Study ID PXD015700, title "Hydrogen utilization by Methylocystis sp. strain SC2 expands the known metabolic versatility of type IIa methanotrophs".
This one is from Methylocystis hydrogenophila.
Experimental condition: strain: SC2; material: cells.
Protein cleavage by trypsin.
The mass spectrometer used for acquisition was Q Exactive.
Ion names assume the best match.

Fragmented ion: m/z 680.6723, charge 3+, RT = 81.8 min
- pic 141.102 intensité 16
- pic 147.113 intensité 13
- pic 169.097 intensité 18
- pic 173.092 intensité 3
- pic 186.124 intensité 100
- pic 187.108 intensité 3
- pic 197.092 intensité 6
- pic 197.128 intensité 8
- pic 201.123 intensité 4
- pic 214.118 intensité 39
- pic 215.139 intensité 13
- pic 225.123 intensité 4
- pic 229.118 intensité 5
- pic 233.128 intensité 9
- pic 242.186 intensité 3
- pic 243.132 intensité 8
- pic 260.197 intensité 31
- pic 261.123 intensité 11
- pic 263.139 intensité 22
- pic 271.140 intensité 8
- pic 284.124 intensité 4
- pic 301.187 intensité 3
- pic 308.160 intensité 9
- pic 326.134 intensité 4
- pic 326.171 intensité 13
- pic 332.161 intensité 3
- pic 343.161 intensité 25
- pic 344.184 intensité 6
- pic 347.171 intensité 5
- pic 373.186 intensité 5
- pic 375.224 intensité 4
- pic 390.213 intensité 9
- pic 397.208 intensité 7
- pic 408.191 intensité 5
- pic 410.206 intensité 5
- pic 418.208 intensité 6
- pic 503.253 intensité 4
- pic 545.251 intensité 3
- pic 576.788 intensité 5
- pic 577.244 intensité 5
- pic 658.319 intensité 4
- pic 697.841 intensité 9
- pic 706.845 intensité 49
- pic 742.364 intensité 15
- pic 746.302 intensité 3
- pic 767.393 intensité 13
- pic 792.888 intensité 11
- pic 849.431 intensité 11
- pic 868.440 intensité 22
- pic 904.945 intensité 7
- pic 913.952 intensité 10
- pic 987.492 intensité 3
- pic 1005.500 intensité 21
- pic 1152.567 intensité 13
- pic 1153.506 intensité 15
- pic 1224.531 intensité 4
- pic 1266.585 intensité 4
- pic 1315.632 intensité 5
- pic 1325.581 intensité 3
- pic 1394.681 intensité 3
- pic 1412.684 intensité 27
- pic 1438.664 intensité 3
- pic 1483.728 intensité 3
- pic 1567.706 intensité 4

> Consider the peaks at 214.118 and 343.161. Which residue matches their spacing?
The match is glutamate (E): gap 129.043, residue mass 129.043.

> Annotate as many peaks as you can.
y1+ 147.113 | y2+ 260.197 | y3+ 375.224 | y7+ 767.393 | y8+ 868.440 | y9+ 1005.500 | y9++ 503.253 | y10+ 1152.567 | y10++ 576.788 | y11+ 1315.632 | y11++ 658.319 | y12+ 1412.684 | y12++ 706.845 | y13+ 1483.728 | y13++ 742.364 | y14++ 792.888 | y15++ 849.431 | y16++ 913.952 | b2+ 214.118 | b3+ 343.161 | y2-H2O+ 242.186 | y9-H2O+ 987.492 | y12-H2O+ 1394.681 | y12-H2O++ 697.841 | y16-H2O++ 904.945 | b2-NH3+ 197.092 | b3-NH3+ 326.134 | a2+ 186.124 | int. AP-CO 141.102 | int. AP 169.097 | int. TA 173.092 | int. LT-H2O 197.128 | int. VE-CO 201.123 | int. LT 215.139 | int. EL-H2O 225.123 | int. VE 229.118 | int. PY-CO 233.128 | int. EL 243.132 | int. PY 261.123 | int. ELT-H2O 326.171 | int. APY 332.161 | int. ELT 344.184 | int. PYF 408.191 | int. PYFH 545.251

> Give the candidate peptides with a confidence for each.
NVELTAPYFHTGSTFDLK [0.99]

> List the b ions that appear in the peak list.
b2 and b3.

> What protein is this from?
Cytochrome c biogenesis protein CcsA (ccpA, A0A9W6GRS8, Methylocystis echinoides), residues 290 to 307.

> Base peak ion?
The ion a2+ gives the peak at m/z 186.124; it corresponds to the first 2 residues (NV), charge 1+, minus CO.